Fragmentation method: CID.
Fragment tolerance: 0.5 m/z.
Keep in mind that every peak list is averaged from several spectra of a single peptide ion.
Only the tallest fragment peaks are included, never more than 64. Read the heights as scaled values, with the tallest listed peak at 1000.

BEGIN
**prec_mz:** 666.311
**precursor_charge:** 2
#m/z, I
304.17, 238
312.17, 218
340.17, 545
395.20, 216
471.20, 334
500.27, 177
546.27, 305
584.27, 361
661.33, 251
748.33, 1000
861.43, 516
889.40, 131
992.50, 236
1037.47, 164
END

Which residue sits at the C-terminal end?
Arginine, i.e. R.

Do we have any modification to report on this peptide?
Yes, modified as follows: cyclisation to pyroglutamate on Q1.

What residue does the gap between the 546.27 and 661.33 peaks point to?
The observed gap, 115.06, agrees with the residue mass of aspartate (D), 115.03.

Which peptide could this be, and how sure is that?
Q[-17.0265]EVMISDLEER, 99%

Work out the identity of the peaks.
y2 304.17
y4 546.27
y5 661.33
y6 748.33
y7 861.43
y8 992.50
b3 340.17
b4 471.20
b5 584.27
a3 312.17